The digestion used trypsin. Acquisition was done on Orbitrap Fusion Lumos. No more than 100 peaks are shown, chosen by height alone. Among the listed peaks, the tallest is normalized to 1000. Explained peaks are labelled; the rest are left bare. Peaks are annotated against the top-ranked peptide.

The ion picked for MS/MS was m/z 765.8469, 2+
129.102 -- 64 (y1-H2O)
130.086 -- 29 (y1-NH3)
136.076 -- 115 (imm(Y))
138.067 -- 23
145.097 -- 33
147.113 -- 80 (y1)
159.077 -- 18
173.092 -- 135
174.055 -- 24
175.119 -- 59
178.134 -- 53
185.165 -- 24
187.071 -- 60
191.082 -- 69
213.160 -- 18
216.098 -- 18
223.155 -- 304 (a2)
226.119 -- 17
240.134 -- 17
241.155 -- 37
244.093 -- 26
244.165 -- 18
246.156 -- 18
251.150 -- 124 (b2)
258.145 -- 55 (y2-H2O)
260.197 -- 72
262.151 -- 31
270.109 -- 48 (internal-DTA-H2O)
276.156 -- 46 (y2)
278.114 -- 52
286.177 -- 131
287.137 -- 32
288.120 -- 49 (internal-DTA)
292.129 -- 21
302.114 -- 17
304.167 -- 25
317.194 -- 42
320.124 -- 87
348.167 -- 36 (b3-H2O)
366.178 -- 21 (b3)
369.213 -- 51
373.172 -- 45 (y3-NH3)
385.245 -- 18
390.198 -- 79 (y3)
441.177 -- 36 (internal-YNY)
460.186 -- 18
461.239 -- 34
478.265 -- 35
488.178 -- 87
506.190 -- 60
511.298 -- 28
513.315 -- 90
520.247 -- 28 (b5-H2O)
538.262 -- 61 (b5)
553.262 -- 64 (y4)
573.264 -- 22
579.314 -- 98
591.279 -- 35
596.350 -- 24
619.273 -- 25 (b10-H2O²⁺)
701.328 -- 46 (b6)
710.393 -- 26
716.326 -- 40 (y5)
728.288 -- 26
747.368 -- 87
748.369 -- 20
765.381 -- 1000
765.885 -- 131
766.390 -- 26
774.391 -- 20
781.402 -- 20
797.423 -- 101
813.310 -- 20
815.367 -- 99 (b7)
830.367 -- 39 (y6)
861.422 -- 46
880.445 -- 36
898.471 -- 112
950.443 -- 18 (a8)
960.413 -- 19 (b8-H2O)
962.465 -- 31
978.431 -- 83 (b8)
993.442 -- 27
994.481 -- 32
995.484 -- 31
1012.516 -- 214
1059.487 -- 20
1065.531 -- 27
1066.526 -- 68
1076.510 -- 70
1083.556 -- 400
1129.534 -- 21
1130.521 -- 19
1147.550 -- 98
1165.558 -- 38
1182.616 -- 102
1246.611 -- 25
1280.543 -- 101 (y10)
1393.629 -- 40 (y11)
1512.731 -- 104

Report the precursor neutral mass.
1529.679 Da, which is the difference m/z − 1.00728 multiplied by 2.

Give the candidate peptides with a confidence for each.
HIDTAYNYYNEK (confidence 0.99)

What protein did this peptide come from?
NADP-dependent oxidoreductase domain-containing protein (g.21768, A0A1B6FIH5, Cuerna arida), residues 48 to 59.

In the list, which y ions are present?
y1, y2, y3, y4, y5, y6, y10 and y11.

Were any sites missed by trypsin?
Missed sites: 0.

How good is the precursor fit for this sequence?
The error is +0.4 ppm relative to the theoretical m/z of 765.8466.